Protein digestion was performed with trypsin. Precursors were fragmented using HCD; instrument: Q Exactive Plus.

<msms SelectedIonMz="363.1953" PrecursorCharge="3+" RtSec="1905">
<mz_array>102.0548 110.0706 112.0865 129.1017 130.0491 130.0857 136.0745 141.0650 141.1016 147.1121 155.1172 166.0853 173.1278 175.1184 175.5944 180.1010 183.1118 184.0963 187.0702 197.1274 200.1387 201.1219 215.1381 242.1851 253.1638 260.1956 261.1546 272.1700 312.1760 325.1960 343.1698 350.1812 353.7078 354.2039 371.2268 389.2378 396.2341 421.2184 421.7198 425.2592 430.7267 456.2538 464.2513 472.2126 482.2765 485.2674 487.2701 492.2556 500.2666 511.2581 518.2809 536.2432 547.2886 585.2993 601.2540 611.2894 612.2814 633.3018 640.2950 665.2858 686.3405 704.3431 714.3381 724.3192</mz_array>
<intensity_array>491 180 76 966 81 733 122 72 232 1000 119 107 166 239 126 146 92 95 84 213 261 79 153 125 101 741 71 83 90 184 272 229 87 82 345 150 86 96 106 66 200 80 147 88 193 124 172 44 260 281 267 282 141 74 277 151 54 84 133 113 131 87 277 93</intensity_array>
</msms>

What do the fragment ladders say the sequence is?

Charge 3+ and m/z 363.1953 put the neutral mass of the precursor at 1086.564 Da.

The y ions, taken from the C-terminus, build up from water plus a proton (19.018):
y1 147.1121: +128.0943 = K
y2 260.1956: +113.0835 = L/I
y3 389.2378: +129.0422 = E
y4 518.2809: +129.0431 = E
y5 633.3018: +115.0209 = D
y6 704.3431: +71.0413 = A
Last y -> MH+ (whole peptide): 383.23 = a gap (residues unknown)

Partial sequence: (383.23 Da)ADEELK. Read L as L or I.

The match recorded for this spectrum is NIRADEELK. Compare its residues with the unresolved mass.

- NIR: calculated 383.228, observed 383.23
Peptide mass: 1086.567 Da (calculated).

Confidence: almost certain, 99%
Ion assignments: 102.0548 = immonium E, 112.0865 = immonium R-NH3, 129.1017 = y1-H2O+, 130.0857 = y1-NH3+, 147.1121 = y1+, 200.1387 = a2+, 242.1851 = y2-H2O+, 260.1956 = y2+, 343.1698 = internal-RAD, 371.2268 = y3-H2O+, 389.2378 = y3+, 421.7198 = y7-H2O++, 430.7267 = y7++, 456.2538 = internal-IRAD, 472.2126 = internal-RADE, 487.2701 = y8++, 500.2666 = y4-H2O+, 518.2809 = y4+, 633.3018 = y5+, 686.3405 = y6-H2O+, 704.3431 = y6+